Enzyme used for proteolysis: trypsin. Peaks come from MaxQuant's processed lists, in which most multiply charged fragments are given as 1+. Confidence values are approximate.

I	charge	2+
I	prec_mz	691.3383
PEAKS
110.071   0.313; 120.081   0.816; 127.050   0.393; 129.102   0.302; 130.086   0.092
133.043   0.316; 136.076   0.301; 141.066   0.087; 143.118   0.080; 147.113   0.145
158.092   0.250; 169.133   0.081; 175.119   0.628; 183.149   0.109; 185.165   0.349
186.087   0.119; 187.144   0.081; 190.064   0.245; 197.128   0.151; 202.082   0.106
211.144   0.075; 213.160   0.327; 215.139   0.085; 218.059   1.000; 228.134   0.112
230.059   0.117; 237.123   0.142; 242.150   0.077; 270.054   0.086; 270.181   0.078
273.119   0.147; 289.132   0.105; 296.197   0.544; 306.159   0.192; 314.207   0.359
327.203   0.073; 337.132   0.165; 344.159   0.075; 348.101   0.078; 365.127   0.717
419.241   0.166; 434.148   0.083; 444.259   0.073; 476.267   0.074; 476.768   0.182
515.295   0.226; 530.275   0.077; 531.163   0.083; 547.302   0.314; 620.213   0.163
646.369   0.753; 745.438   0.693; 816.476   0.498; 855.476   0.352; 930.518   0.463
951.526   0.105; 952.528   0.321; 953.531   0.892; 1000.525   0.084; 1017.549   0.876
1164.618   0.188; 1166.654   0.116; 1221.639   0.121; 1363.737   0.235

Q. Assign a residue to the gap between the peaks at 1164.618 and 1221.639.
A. Peak-to-peak difference 57.021; matches glycine (G), residue mass 57.021.

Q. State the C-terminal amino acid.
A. R, that is, arginine.

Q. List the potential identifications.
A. C[Carbamidomethyl]GFSNAVVQIMR
Probability correct: 0.99

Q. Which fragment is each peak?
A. b2 218.06; y9 1017.55; F immonium 120.08; y5 646.37; b3 365.13; y6 745.44; y1 175.12; y7 816.48; y8 930.52; a1 133.04; y4 547.30; y1-17 158.09; a2 190.06; y2 306.16; y10 1164.62; y3 419.24; a3 337.13; b6-17 620.21; internal SNA 273.12; y11 1221.64; internal NA 186.09; internal VQ 228.13; internal SN 202.08; y2-17 289.13; y9-17 1000.53; b4-18 434.15; internal AVV 270.18; internal QI 242.15; y4-17 530.28; internal VVQ 327.20

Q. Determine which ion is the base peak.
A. At m/z 218.059: b2, corresponding to the first 2 residues (CG), charge 1+.

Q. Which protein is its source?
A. Glutaredoxin-related protein 5, mitochondrial (LOC118267394, A0A2H1W1M9, Spodoptera frugiperda), residues 55 to 66 (not unique: other genes encoding it, 2).